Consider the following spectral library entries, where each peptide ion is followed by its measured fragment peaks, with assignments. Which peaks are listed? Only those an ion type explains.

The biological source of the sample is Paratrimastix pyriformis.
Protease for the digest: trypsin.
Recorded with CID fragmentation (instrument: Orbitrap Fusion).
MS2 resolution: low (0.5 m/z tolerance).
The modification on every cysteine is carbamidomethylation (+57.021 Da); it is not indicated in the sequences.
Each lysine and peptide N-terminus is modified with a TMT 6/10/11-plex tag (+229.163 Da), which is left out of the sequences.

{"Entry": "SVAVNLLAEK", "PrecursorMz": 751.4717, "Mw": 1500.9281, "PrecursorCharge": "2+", "ms2": [[317.3, 19, "b1+"], [376.3, 36, "y1+"], [388.2, 12, "a2+"], [416.3, 25, "b2+"], [459.0, 9, "y6++"], [487.3, 38, "b3+"], [505.3, 30, "y2+"], [576.4, 56, "y3+"], [577.6, 9, "y3+ M+1"], [586.4, 38, "b4+"], [689.4, 41, "y4+"], [700.5, 31, "b5+"], [742.6, 100, "precursor-H2O++"], [802.5, 19, "y5+"], [813.5, 41, "b6+"], [908.7, 9, "b7-H2O+"], [916.7, 58, "y6+"], [926.6, 41, "b7+"], [997.7, 19, "b8+"], [1015.7, 29, "y7+"], [1086.8, 35, "y8+"], [1126.8, 24, "b9+"], [1185.9, 17, "y9+"]]}
Probability: 99%

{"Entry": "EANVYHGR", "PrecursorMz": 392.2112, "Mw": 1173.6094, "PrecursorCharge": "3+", "ms2": [[136.2, 29, "Y immonium"], [175.1, 4, "y1+"], [185.2, 18, "y3++"], [232.2, 22, "y2+"], [266.7, 27, "y4++"], [316.3, 9, "y5++"], [322.3, 4, "b4++"], [359.3, 4, "b1+"], [369.3, 100, "y3+"], [370.3, 13, "y3+ M+1"], [386.6, 61, "precursor-H2O+++"], [430.3, 10, "b2+"], [472.4, 11, "b6++"], [532.3, 62, "y4+"], [533.2, 13, "y4+ M+1"], [544.2, 67, "b3+"], [545.2, 19, "b3+ M+1"], [631.3, 4, "y5+"], [643.4, 59, "b4+"], [644.4, 11, "b4+ M+1"]]}
Probability: 99%